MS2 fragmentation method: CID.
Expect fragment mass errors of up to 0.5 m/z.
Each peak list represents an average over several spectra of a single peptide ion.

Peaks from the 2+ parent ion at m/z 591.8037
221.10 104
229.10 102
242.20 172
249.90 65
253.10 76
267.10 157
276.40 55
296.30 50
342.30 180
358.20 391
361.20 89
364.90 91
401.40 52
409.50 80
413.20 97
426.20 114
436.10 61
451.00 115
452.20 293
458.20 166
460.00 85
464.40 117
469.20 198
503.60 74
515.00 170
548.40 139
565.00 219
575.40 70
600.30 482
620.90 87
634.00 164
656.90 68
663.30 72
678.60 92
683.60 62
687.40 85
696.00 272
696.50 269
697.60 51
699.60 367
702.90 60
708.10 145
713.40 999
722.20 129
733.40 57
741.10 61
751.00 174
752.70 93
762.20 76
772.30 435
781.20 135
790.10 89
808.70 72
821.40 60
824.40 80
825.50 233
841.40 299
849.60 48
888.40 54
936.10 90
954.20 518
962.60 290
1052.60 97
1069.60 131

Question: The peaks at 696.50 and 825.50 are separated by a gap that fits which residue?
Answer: The gap comes to 129.00. The residue that fits is glutamate (E), residue mass 129.04.

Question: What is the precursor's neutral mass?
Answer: That works out to 1181.593 Da: (m/z − 1.00728) × 2.

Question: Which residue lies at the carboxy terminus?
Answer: S, serine.

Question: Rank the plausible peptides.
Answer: IDLQILEHDS [99%]

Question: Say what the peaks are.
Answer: 221.10: y2; 229.10: b2; 342.30: b3; 358.20: y3; 452.20: b4-H2O; 469.20: y4-H2O; 600.30: y5; 696.50: b6; 697.60: b6 iso1; 713.40: y6; 824.40: y7-NH3; 825.50: b7; 841.40: y7; 962.60: b8; 1069.60: y9

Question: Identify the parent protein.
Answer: Uncharacterized protein new2 (new2, G2TRL5), residues 86 to 95.

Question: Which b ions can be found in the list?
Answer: b2, b3, b6, b7 and b8.

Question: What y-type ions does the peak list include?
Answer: y2, y3, y5, y6, y7 and y9.

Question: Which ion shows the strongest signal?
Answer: The signal at m/z 713.40 is annotated y6: the last 6 residues (ILEHDS), charge 1+.